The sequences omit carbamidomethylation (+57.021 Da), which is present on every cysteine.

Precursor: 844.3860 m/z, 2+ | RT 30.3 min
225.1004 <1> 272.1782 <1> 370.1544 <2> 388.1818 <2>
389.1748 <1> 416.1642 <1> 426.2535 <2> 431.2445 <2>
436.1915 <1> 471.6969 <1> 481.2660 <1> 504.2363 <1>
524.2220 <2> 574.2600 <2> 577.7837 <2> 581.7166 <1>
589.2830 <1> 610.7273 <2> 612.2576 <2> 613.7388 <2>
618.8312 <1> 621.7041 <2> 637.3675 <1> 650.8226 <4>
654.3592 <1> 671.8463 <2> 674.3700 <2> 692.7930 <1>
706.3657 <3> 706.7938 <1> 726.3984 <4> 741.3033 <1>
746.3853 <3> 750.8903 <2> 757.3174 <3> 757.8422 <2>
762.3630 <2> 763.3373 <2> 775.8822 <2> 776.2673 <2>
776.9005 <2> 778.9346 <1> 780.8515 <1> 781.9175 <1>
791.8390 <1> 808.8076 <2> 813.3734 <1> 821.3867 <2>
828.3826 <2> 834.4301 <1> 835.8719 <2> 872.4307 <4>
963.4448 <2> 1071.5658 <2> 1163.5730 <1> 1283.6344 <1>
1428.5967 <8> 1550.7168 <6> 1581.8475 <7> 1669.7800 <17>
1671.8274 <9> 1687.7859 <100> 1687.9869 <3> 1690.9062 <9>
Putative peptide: HSYHSECINNWLK (prob. 90%)
Bonds covered: 8 of 12
Peaks accounted for:
1687.7859 → precursor
1428.5967 → b11
1550.7168 → y12
650.8226 → y10++
612.2576 → b5
835.8719 → precursor-NH3++
370.1544 → b3-H2O
674.3700 → y5
1163.5730 → y9
741.3033 → b6
225.1004 → b2

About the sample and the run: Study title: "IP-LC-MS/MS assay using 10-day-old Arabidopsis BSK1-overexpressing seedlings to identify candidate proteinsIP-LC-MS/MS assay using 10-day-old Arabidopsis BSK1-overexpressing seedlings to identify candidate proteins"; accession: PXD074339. The sample was sourced from Arabidopsis thaliana. Seedling proteins extracted in sucrose/Tris buffer, anti-GFP magnetic bead immunoprecipitation, DTT reduction, iodoacetamide alkylation, trypsin digestion; Easy-nLC 1200 coupled to timsTOF Pro LC-MS/MS. Sample conditions: material: seedlings; time: 10 days; extract: anti-GFP immunoprecipitation. The proteins were cleaved with trypsin. Spectra were acquired by CID fragmentation; the instrument was timsTOF Pro.